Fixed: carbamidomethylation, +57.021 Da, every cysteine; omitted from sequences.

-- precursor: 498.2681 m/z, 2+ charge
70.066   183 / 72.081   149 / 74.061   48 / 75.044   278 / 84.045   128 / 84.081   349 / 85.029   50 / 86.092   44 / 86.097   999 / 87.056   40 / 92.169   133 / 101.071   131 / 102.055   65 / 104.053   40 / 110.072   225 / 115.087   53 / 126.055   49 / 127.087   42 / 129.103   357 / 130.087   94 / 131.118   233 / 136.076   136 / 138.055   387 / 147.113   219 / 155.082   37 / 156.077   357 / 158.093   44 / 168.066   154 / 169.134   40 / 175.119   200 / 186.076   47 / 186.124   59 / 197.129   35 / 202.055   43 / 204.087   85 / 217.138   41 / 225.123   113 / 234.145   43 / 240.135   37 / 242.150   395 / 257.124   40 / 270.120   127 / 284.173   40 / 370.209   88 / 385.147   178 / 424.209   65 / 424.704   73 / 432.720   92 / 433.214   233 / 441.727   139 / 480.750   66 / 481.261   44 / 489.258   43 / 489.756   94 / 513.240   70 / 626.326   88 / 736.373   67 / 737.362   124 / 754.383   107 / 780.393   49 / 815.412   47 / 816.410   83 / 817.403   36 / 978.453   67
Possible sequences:
#1 LQQHAAAEK 98%
Backbone bonds with an ion: 4 of 8
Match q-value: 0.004
Neutral mass: 994.522 Da
Fragment annotation:
70.066   183 = ? / 72.081   149 = ? / 74.061   48 = ? / 75.044   278 = ? / 84.045   128 = immonium E-H2O / 84.081   349 = immonium K-NH3 / 85.029   50 = ? / 86.092   44 = ? / 86.097   999 = immonium L/I / 87.056   40 = ? / 92.169   133 = ? / 101.071   131 = immonium Q / 102.055   65 = immonium E / 104.053   40 = ? / 110.072   225 = immonium H / 115.087   53 = ? / 126.055   49 = ? / 127.087   42 = ? / 129.103   357 = y1-H2O / 130.087   94 = y1-NH3 / 131.118   233 = ? / 136.076   136 = ? / 138.055   387 = ? / 147.113   219 = y1 / 155.082   37 = ? / 156.077   357 = ? / 158.093   44 = ? / 168.066   154 = ? / 169.134   40 = ? / 175.119   200 = ? / 186.076   47 = ? / 186.124   59 = ? / 197.129   35 = ? / 202.055   43 = ? / 204.087   85 = ? / 217.138   41 = ? / 225.123   113 = b2-NH3 / 234.145   43 = ? / 240.135   37 = ? / 242.150   395 = b2 / 257.124   40 = ? / 270.120   127 = ? / 284.173   40 = ? / 370.209   88 = b3 / 385.147   178 = ? / 424.209   65 = ? / 424.704   73 = ? / 432.720   92 = y8-H2O++ / 433.214   233 = y8-NH3++ / 441.727   139 = y8++ / 480.750   66 = ? / 481.261   44 = ? / 489.258   43 = ? / 489.756   94 = p-NH3++ / 513.240   70 = ? / 626.326   88 = y6 / 736.373   67 = y7-H2O / 737.362   124 = y7-NH3 / 754.383   107 = y7 / 780.393   49 = ? / 815.412   47 = ? / 816.410   83 = ? / 817.403   36 = ? / 978.453   67 = ?

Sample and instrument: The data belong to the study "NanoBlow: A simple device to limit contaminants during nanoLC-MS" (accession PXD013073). The sample was obtained from Mus musculus. The sample: material: brain tryptic digest; dose: 100 ng peptide injected. The protease used was trypsin. Tandem mass spectra were obtained on Q Exactive by means of HCD fragmentation.